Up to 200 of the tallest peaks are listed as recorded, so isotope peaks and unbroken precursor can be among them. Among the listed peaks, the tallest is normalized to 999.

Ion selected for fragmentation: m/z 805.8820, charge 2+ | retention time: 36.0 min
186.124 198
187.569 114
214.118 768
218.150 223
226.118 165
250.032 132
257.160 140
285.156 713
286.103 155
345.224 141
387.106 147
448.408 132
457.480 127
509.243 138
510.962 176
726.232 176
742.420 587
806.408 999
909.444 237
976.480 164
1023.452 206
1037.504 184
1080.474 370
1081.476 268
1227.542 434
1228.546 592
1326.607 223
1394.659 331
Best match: NVAVFGGGNTAM[+31.9898]DAVR 35%; alternatively something else 65%
Precursor neutral mass: 1609.749 Da
Marked peaks: 186.12 a2 | 214.12 b2 | 257.16 a3 | 285.16 b3 | 345.22 y3 | 1023.45 y10 | 1080.47 y11 | 1081.48 y11+i | 1227.54 y12 | 1228.55 y12+i | 1326.61 y13

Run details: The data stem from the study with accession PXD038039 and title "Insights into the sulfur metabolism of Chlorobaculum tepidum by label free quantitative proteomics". The sample was prepared from Chlorobaculum tepidum TLS. Label-free proteomics of the green sulfur bacterium Chlorobaculum tepidum at different metabolic states: sulfur production (10 h), start (20 h) and end (40 h) of sulfur consumption after incubation. Whole cell lysates and purified extracellular sulfur globules were analysed. Experimental condition: material: extracellular sulfur globules; time: 20 hours post incubation. enzyme=trypsin. The fragmentation method was HCD.